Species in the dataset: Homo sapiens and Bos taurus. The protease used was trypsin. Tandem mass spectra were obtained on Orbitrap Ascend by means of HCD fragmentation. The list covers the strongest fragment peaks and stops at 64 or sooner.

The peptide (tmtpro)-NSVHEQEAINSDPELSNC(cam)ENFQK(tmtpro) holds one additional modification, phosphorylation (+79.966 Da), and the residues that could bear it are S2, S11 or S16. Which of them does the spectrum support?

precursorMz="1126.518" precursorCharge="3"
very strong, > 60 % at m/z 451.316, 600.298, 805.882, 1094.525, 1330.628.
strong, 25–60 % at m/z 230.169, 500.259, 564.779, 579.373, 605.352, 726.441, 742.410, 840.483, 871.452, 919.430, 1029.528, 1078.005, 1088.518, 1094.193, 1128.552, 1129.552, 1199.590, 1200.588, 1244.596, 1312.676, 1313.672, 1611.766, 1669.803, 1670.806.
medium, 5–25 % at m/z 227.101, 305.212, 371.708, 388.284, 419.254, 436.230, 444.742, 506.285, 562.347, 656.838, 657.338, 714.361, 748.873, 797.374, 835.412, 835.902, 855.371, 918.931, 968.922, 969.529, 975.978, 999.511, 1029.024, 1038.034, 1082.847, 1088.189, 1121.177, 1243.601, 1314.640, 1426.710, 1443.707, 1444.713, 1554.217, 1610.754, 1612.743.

(tmtpro)-NSVHEQEAINS(ph)DPELSNC(cam)ENFQK(tmtpro), with S11 as the site. S11 accounts for y11(2+) at 835.412, y8 at 1330.628 and y11 at 1669.803, which S16 cannot do. With the modification on S11 there is a fit to b7(2+) at 564.779, b8(2+) at 600.298 and b3 at 605.352; with it on S2 there is not.

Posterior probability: 99%
What each peak is: y1 (451.316) | y2 (579.373) | y3 (726.441) | y4 (840.483) | y5 (969.529) | y6 (1129.552) | y7 (1243.601) | y8 (1330.628) | y9 (1443.707) | y11 (1669.803) | y11(2+) (835.412) | b1 (419.254) | b2 (506.285) | b3 (605.352) | b4 (742.410) | b4(2+) (371.708) | b5 (871.452) | b5(2+) (436.230) | b6 (999.511) | b6(2+) (500.259) | b7 (1128.552) | b7(2+) (564.779) | b8 (1199.590) | b8(2+) (600.298) | b9 (1312.676) | b9(2+) (656.838) | b10 (1426.710) | y2-17 (562.347) | b12-98 (1610.754) | b12-98(2+) (805.882) | b14-98(2+) (918.931) | internal-PE (227.101) | tag ion (305.212) | b14-98(2+) iso1 (919.430) | b8 iso1 (1200.588) | y7 iso1 (1244.596) | b9 iso1 (1313.672) | y9 iso1 (1444.713) | b12-98 iso1 (1611.766) | y11 iso1 (1670.806)